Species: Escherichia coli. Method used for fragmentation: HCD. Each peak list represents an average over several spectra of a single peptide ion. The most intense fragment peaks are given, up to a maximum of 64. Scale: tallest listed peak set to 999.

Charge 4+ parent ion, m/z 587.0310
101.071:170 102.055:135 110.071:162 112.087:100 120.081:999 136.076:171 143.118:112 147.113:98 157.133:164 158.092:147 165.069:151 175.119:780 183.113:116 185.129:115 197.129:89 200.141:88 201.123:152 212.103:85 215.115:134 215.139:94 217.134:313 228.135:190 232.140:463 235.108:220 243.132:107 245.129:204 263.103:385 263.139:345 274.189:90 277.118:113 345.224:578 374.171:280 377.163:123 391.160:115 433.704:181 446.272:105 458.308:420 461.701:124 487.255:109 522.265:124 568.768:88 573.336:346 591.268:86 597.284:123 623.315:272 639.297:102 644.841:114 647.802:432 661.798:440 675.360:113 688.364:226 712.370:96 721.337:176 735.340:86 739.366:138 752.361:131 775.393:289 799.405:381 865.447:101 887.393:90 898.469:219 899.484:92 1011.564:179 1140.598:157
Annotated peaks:
m/z 101.071: imm(Q)
m/z 102.055: imm(E)
m/z 112.087: imm(R-NH3)
m/z 120.081: imm(F)
m/z 157.133: a(2)
m/z 158.092: y(1)-NH3
m/z 175.119: y(1)
m/z 185.129: b(2)
m/z 215.115: y(2)-NH3
m/z 232.140: y(2)
m/z 345.224: y(3)
m/z 458.308: y(4)
m/z 573.336: y(5)
m/z 688.364: y(6)
m/z 775.393: y(7)
m/z 887.393: y(16)-NH3++
Proposed sequence: LAQQNLSEITGEFTSDDLLGR plus a potassium ion in place of a proton (+37.956 Da), site not determined - 90%
Protein: tRNA modification GTPase MnmE (mnmE, P25522) | Position in protein: 425-445